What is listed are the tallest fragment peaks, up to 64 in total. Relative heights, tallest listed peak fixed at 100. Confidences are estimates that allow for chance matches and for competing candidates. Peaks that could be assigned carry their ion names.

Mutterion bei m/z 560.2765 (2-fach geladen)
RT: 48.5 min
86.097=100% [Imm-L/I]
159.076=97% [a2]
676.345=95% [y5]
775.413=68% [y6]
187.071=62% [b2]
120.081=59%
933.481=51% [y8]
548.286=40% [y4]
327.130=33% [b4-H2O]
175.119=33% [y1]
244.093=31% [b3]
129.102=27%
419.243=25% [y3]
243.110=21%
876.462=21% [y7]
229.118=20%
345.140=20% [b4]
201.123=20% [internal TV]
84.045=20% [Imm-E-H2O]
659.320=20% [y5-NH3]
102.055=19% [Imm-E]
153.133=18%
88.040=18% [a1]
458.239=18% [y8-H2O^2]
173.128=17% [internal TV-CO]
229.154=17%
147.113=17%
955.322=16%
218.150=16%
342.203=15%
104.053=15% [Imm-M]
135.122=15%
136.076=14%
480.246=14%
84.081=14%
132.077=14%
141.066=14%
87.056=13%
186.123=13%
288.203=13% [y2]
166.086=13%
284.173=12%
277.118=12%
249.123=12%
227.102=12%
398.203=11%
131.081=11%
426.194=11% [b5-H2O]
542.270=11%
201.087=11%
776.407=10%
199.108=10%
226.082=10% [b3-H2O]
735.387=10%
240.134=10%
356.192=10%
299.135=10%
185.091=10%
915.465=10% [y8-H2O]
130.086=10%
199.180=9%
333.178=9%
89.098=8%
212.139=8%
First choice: DAGTVQEMLR
Confidence in the match: 99%
PTMs: none
Mass error: -0.5 ppm
Explained intensity: 61%
Protein's organism: Homo sapiens

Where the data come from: Organism: Homo sapiens. Sample details: strain: HCA2-hTert; material: primary fibroblasts; genotype: ATG7 knockout; treatment: heavy SILAC labeling (13C6 Arg, 13C6 Lys); time: 2 days of labeling; medium: SILAC MEM with 15% dialyzed FBS; setting: confluent quiescent culture. The data were collected using HCD fragmentation.